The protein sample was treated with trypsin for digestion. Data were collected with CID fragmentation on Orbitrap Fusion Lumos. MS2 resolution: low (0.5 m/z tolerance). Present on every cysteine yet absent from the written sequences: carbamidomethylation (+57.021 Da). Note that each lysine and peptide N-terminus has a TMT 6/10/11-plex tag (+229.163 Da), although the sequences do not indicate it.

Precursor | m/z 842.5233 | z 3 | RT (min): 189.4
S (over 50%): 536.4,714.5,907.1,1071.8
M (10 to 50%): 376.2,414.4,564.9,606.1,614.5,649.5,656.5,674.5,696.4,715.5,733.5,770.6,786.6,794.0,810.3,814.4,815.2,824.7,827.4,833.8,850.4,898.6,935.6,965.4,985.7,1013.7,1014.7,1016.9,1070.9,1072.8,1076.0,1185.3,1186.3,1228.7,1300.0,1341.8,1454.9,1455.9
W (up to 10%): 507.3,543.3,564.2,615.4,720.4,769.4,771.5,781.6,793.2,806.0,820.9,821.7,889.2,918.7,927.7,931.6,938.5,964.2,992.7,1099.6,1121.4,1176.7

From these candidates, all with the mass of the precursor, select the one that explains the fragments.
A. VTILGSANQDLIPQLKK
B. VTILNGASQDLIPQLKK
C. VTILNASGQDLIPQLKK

Answer: B (VTILNGASQDLIPQLKK). b and y ions matched: 17 for A, 20 for B and 16 for C.

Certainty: 99%
What each peak is:
  376.2 y1
  536.4 y5++
  606.1 b10-H2O++
  649.5 y7++
  656.5 b4
  733.5 y2 or y16+++
  770.6 b5
  771.5 b5 iso1
  827.4 b6
  898.6 b7
  935.6 y13++
  985.7 b8
  1071.8 y5
  1072.8 y5 iso1
  1076.0 b16++
  1099.6 y16++
  1228.7 b10
  1341.8 b11
  1454.9 b12
  1455.9 b12 iso1